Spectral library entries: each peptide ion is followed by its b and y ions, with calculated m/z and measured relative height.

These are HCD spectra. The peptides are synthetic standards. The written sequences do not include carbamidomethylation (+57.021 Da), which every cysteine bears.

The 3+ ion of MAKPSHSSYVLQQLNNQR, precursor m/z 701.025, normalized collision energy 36
[772.406, 100] y6+
[900.465, 85] y7+
[531.263, 80] y4+
[644.347, 73] y5+
[1013.549, 63] y8+
[495.229, 36] b9++
[175.119, 32] y1+
[1088.519, 30] b10+
[544.763, 21] b10++
[989.451, 21] b9+
[413.697, 17] b8++
[417.220, 17] y3+
[1112.617, 17] y9+
[652.324, 16] b6+
[203.085, 12] b2+
[303.178, 12] y2+
[1201.603, 10] b11+
[1362.712, 10] y11+

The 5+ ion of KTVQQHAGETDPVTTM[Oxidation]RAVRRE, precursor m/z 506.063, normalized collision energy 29
[444.579, 100] y11+++
[598.289, 39] b11++
[578.625, 22] y15+++
[602.304, 22] y16+++
[490.251, 20] b9++
[568.304, 13] y9++
[666.364, 11] y11++
[361.701, 10] b6++
[647.990, 7] y17+++
[397.219, 6] b7++
[516.603, 3] y13+++
[559.618, 3] y14+++
[585.336, 3] b5+
[646.815, 3] b12++
[722.394, 3] b6+
[733.363, 3] y19+++
[148.060, 2] y1+
[425.730, 2] b8++
[540.775, 2] b10++
[617.838, 2] y10++
[690.676, 2] y18+++
[723.878, 2] y12++
[379.205, 1] y9+++
[482.921, 1] y12+++
[766.385, 1] y20+++
[774.402, 1] y13++

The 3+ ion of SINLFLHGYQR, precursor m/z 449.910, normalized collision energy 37
[660.321, 100] y5+
[523.262, 97] y4+
[330.664, 67] y5++
[773.405, 56] y6+
[920.474, 49] y7+
[175.119, 24] y1+
[201.123, 16] b2+
[387.206, 11] y6++
[466.241, 11] y3+
[460.741, 8] y7++
[303.178, 4] y2+
[315.166, 4] b3+
[517.283, 4] y8++
[574.304, 3] y9++

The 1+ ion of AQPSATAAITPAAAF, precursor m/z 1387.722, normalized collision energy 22
[912.479, 100] b10+
[811.431, 69] b9+
[1222.643, 29] b14+
[1188.626, 26] y13+
[1151.605, 25] b13+
[698.347, 24] b8+
[577.298, 21] y6+
[476.250, 10] y5+
[1080.568, 10] b12+
[627.310, 9] b7+
[761.419, 8] y8+
[690.382, 4] y7+
[832.456, 3] y9+
[933.504, 3] y10+
[1009.531, 3] b11+
[556.273, 2] b6+

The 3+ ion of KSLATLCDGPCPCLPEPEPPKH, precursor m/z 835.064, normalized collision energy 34
[478.277, 100] y4+
[156.077, 56] y1+
[930.468, 39] y8+
[704.373, 28] y6+
[946.466, 17] b9+
[1203.550, 15] b11+
[614.387, 12] b6+
[889.445, 10] b8+
[381.224, 8] y3+
[400.255, 7] b4+
[1300.635, 7] y11+
[501.303, 6] b5+
[774.418, 6] b7+
[1043.552, 6] y9+
[352.690, 5] y6++
[465.738, 4] y8++
[284.172, 3] y2+
[329.218, 3] b3+
[473.737, 3] b9++
[650.821, 3] y11++
[833.415, 3] y7+
[216.134, 2] b2+
[522.263, 2] b10++

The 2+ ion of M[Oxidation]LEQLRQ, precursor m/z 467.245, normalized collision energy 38
[673.363, 100] y5+
[544.320, 60] y4+
[416.262, 38] y3+
[786.447, 33] y6+
[303.178, 24] y2+
[147.076, 15] y1+
[261.127, 14] b2+
[390.169, 5] b3+